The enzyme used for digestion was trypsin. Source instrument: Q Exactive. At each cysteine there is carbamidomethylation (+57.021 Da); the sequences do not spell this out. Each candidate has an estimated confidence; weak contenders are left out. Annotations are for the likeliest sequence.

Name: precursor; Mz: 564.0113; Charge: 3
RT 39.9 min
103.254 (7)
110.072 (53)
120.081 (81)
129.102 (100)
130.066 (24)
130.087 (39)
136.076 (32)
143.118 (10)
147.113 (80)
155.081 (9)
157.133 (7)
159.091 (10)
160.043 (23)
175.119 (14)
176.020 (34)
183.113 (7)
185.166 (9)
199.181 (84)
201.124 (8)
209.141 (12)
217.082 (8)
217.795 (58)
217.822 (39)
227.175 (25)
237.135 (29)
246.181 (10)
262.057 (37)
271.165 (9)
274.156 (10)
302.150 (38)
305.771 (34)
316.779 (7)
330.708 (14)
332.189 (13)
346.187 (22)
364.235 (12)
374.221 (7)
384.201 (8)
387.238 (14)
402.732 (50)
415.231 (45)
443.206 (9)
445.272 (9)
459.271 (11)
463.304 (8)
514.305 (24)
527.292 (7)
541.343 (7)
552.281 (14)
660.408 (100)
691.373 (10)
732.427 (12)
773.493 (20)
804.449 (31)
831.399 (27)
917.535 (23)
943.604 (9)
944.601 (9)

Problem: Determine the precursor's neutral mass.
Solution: With 1.00728 as the proton mass, (m/z − 1.00728) × 3 = 1689.012 Da.

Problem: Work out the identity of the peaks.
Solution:
m/z 147.113: y1
m/z 246.181: y2
m/z 660.408: y6
m/z 330.708: y6++
m/z 773.493: y7
m/z 943.604: y9
m/z 732.427: y13++
m/z 227.175: b2
m/z 364.235: b3
m/z 463.304: b4
m/z 374.221: b6++
m/z 804.449: b7
m/z 402.732: b7++
m/z 917.535: b8
m/z 459.271: b8++
m/z 129.102: y1-H2O
m/z 130.087: y1-NH3
m/z 199.181: a2
m/z 155.081: int PG
m/z 209.141: int HV-CO
m/z 237.135: int HV
m/z 302.150: int PGF
m/z 384.201: int HVF
m/z 415.231: int LPGF
m/z 514.305: int PGFLV
m/z 110.072: H immonium
m/z 120.081: F immonium
m/z 944.601: y9 iso1

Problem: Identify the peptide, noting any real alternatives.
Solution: ILHVFHGLLPGFLVK (prob. 99%)

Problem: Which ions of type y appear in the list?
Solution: y1, y2, y6, y7, y9 and y13.

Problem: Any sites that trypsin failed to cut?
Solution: No.

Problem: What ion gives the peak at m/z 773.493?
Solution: The peak at m/z 773.493 comes from y7, that is, the last 7 residues (LPGFLVK), charge 1+.

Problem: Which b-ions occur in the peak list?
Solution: b2, b3, b4, b6, b7 and b8.